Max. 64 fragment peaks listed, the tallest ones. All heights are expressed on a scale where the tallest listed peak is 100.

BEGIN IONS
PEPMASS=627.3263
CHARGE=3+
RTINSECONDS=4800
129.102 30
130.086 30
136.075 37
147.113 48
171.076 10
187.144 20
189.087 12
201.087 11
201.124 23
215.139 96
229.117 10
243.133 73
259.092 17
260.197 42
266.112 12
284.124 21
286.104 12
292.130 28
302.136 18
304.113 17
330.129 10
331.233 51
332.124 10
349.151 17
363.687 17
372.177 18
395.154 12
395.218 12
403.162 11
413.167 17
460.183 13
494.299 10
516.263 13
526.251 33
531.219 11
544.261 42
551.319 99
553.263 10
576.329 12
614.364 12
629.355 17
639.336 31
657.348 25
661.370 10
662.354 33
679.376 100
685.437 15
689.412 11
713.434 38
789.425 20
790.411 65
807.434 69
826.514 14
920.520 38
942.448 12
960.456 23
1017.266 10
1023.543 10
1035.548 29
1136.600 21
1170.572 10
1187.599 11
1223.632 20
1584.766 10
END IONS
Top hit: LEEATLSTDLQQGYALK (prob. 0.99)
Mods: none | Elemental formula: C82H134N20O30 | Calculated monoisotopic mass: 1878.9575 Da | Explained intensity: 80% | Bond coverage: 14 of 16
Peak identities:
129.10 → y1-H2O
130.09 → y1-NH3
136.08 → imm(Y)
147.11 → y1
171.08 → internal ST-H2O
189.09 → internal ST
201.09 → internal EA
201.12 → internal LS
215.14 → a2
229.12 → internal DL
243.13 → b2
259.09 → internal EE
260.20 → y2
284.12 → internal EAT-H2O
286.10 → internal STD-H2O
292.13 → internal GYA
302.14 → internal EAT
304.11 → internal STD
330.13 → internal EEA
331.23 → y3
349.15 → internal QGY
372.18 → b3
494.30 → y4
516.26 → a5
526.25 → b5-H2O
544.26 → b5
551.32 → y5
629.36 → a6
639.34 → b6-H2O
657.35 → b6
662.35 → y6-NH3
679.38 → y6
790.41 → y7-NH3
807.43 → y7
920.52 → y8
942.45 → b9-H2O
960.46 → b9
1035.55 → y9
1136.60 → y10
1223.63 → y11

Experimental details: The protease used was trypsin. Instrument and fragmentation method: Orbitrap Exploris 480, HCD.